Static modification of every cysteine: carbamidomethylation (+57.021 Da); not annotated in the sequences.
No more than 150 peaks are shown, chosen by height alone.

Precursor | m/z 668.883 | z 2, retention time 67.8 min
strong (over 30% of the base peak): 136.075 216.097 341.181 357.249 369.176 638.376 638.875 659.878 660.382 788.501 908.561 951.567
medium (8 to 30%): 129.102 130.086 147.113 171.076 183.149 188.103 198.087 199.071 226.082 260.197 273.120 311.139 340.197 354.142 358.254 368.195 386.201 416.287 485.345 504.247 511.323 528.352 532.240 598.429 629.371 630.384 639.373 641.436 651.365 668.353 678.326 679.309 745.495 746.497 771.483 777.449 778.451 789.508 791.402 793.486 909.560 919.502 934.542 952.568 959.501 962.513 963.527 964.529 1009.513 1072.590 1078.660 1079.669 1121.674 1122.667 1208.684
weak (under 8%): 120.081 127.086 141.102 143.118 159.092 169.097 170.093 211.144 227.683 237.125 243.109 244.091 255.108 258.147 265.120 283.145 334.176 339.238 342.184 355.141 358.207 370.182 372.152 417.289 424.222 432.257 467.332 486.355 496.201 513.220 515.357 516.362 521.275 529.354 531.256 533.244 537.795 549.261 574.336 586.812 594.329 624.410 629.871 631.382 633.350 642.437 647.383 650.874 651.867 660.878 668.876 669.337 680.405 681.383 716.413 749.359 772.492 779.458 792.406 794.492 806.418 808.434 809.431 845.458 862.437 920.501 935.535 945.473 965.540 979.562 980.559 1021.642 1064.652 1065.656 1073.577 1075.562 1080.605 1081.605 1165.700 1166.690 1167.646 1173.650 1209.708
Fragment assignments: y1 +K (147.113), y2 +L (260.197), y3 +P (357.249), y4 +K(+43.01) (528.352), y5 +I (641.436), y6 +F (788.501), y7 +Y (951.567), y8 +L (1064.652), y9 +G (1121.674), b2 +QS (216.097), b3 +G (273.120), b4 +L (386.201), b5 +Y (549.261), y1-H2O (129.102), y1-NH3 (130.086), y3-H2O (339.238), y4-NH3 (511.323), y5-NH3 (624.410), y6-NH3 (771.483), y7-NH3 (934.542), b2-H2O (198.087), b2-NH3 (199.071), b3-H2O (255.108), b4-H2O (368.195), b4-NH3 (369.176), b5-H2O (531.256), b5-NH3 (532.240), b6-H2O (678.326), b6-NH3 (679.309), b7-H2O (791.402), b8-H2O (962.513), a2 (188.103), a4 (358.207), a5 (521.275), parent-H2O++ (659.878), int PL-CO (183.149), int PL (211.144), int SGL (258.147), int YF-CO (283.145), int YF (311.139), int GLY (334.176), int LYF (424.222), imm(F) (120.081), imm(Y) (136.075), y3 isotope (358.254), b4-NH3 isotope (370.182), y4 isotope (529.354), b5-NH3 isotope (533.244), y5 isotope (642.437), parent-H2O++ isotope (660.382), parent-H2O++ 2nd isotope (660.878), y6-NH3 isotope (772.492), y6 isotope (789.508), b7-H2O isotope (792.406), y7 isotope (952.568), y8 isotope (1065.656)
Call: QSGLYFIK(+43.01)PLK [90%]
PTMs: carbamylation on K8
Calculated monoisotopic mass: 1335.7551 Da
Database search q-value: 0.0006
From protein: Fibrinogen gamma chain (FGG, P02679)
Species: Homo sapiens

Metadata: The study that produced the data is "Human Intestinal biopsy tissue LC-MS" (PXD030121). The sample was sourced from Homo sapiens. Sample details: material: colon biopsy tissue; clinical group: severe ulcerative colitis; treatment: none (no infliximab history). enzyme=trypsin. Setup: Orbitrap Exploris 480, HCD.